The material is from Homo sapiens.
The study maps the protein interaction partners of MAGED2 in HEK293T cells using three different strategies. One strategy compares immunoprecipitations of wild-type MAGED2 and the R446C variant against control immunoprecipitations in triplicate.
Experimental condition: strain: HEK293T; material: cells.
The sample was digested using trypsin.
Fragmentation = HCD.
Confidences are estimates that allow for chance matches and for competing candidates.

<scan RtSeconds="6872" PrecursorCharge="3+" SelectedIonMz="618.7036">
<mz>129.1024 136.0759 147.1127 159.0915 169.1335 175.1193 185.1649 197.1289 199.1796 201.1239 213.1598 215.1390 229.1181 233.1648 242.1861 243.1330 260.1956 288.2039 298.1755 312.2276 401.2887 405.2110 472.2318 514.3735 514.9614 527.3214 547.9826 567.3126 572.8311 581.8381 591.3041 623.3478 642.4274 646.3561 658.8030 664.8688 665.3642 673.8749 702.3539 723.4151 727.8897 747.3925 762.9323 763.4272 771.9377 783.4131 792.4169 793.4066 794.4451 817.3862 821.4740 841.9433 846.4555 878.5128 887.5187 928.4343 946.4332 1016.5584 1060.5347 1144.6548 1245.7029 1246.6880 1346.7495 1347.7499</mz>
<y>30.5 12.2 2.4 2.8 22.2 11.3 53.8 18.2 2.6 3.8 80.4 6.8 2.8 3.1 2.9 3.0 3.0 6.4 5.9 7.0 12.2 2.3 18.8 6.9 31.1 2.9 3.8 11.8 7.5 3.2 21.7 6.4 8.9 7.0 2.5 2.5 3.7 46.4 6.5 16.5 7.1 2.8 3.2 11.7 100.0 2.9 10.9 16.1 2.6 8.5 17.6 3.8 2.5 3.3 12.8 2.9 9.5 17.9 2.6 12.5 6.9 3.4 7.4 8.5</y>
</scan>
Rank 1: VLVPVTTKENMQILLR, very high, 99%
PTMs: none; Molecular formula: C83H148N22O23S; Calculated mass: 1853.0808 Da; Error: +4.4 ppm; Share of listed intensity explained: 71%; Observed mass: 1853.089 Da
Fragment matches:
175.1193,y1
288.2039,y2
401.2887,y3
514.3735,y4
642.4274,y5
887.5187,y7
1016.5584,y8
1144.6548,y9
572.8311,y9(2+)
1245.7029,y10
623.3478,y10(2+)
1346.7495,y11
673.8749,y11(2+)
723.4151,y12(2+)
771.9377,y13(2+)
514.9614,y13(3+)
821.4740,y14(2+)
547.9826,y14(3+)
213.1598,b2
312.2276,b3
664.8688,y11-H2O(2+)
665.3642,y11-NH3(2+)
762.9323,y13-H2O(2+)
763.4272,y13-NH3(2+)
185.1649,a2
169.1335,internal VP-CO
197.1289,internal VP
201.1239,internal VT
298.1755,internal PVT
527.3214,internal PVTTK
1347.7499,y11 M+1